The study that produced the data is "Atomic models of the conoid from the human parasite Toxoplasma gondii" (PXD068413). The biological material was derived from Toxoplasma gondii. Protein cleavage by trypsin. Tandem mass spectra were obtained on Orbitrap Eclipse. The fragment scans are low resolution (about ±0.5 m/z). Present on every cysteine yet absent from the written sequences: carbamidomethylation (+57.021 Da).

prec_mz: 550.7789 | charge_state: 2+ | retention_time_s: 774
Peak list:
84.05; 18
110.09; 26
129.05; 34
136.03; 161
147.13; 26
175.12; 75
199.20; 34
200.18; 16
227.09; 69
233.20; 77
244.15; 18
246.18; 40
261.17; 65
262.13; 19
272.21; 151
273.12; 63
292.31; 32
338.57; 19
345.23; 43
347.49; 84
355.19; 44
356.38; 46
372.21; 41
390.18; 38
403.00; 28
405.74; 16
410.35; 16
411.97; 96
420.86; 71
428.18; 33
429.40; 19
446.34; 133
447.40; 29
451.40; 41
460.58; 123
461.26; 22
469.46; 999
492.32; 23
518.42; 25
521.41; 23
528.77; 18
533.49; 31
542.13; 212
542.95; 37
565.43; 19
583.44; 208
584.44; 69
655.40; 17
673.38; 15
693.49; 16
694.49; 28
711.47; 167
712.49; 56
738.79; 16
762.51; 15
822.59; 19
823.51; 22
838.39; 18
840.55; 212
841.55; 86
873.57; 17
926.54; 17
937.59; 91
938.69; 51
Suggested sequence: YPEQHTVAR [very high, 99%]
Theoretical neutral mass: 1099.5411 Da; Share of listed intensity explained: 74%; Bond coverage: 8 of 8; Species: Toxoplasma gondii; Observed mass: 1099.543 Da; Order taken from the database: none
What each peak is: 175.12 is y1; 246.18 is y2; 345.23 is y3; 446.34 is y4; 583.44 is y5; 292.31 is y5(2+); 711.47 is y6; 356.38 is y6(2+); 840.55 is y7; 420.86 is y7(2+); 937.59 is y8; 469.46 is y8(2+); 261.17 is b2; 390.18 is b3; 518.42 is b4; 926.54 is b8; 694.49 is y6-NH3; 347.49 is y6-H2O(2+); 823.51 is y7-NH3; 411.97 is y7-H2O(2+); 460.58 is y8-H2O(2+); 372.21 is b3-H2O; 233.20 is a2; 542.13 is precursor-H2O(2+); 110.09 is immonium H; 447.40 is y4 M+1; 584.44 is y5 M+1; 712.49 is y6 M+1; 841.55 is y7 M+1; 938.69 is y8 M+1